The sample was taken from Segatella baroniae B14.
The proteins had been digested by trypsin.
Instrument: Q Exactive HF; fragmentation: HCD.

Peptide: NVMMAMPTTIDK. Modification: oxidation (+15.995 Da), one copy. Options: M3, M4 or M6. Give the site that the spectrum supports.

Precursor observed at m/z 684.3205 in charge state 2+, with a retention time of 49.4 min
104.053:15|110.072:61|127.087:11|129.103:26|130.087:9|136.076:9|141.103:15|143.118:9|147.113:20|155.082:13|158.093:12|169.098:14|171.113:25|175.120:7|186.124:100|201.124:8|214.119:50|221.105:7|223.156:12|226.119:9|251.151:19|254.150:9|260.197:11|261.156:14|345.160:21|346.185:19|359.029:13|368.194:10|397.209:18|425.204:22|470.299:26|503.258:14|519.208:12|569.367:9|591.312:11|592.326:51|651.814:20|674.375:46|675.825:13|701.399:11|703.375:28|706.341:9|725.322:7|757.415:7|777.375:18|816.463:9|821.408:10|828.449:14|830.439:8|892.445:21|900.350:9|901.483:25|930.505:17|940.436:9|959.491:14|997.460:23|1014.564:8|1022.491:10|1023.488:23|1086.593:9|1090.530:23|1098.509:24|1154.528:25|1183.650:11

What is seen for y7 at 821.408 and y8 at 892.445 fits M6 and does not fit M4. The observation of b3 at 345.160, y8 at 892.445 and y9 at 1023.488 is consistent with M6 and inconsistent with M3. It sits on M6: NVMMAM[+15.9949]PTTIDK.

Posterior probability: 99%
Assigned peaks:
* 104.053 = immonium M
* 129.103 = y1-H2O
* 130.087 = y1-NH3
* 147.113 = y1
* 186.124 = a2
* 214.119 = b2
* 345.160 = b3
* 674.375 = y6
* 757.415 = y7-CH4SO
* 821.408 = y7
* 828.449 = y8-CH4SO
* 892.445 = y8
* 959.491 = y9-CH4SO
* 1023.488 = y9
* 1090.530 = y10-CH4SO
* 1154.528 = y10
Likely also present: VAVTGYADAGTGSAK (2+), giving b2 171.113, b6 591.312, y8 706.341, b8 777.375, y10 940.436, y11 997.460, y12 1098.509